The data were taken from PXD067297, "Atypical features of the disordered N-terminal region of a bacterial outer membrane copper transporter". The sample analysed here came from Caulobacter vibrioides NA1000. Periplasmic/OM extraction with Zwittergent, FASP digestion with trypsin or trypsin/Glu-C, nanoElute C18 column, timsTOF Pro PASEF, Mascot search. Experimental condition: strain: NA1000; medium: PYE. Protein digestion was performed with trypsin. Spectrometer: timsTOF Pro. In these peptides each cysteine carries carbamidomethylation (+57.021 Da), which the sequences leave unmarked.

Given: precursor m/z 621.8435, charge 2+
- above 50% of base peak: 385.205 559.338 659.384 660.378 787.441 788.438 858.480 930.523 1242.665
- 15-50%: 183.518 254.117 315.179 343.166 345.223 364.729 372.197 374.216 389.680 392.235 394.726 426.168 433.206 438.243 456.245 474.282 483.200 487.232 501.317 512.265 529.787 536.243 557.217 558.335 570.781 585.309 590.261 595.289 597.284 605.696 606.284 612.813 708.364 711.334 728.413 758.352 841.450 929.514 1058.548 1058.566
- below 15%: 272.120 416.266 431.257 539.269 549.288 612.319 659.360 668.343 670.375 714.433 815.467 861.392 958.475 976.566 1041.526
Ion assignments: 374.216 -> y3; 385.205 -> b4; 438.243 -> b5-H2O; 456.245 -> b5; 529.787 -> y10(2+); 558.335 -> y5; 659.384 -> y6; 787.441 -> y7; 841.450 -> y8-NH3; 858.480 -> y8; 929.514 -> y9; 1041.526 -> y10-NH3; 1058.566 -> y10
Interpretation: ALEAAQTALAQR
Estimated probability: 99%
Mods: none
Calculated mass: 1241.6728 Da
Precursor error: -0.3 ppm
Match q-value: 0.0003
Measured neutral mass: 1241.672 Da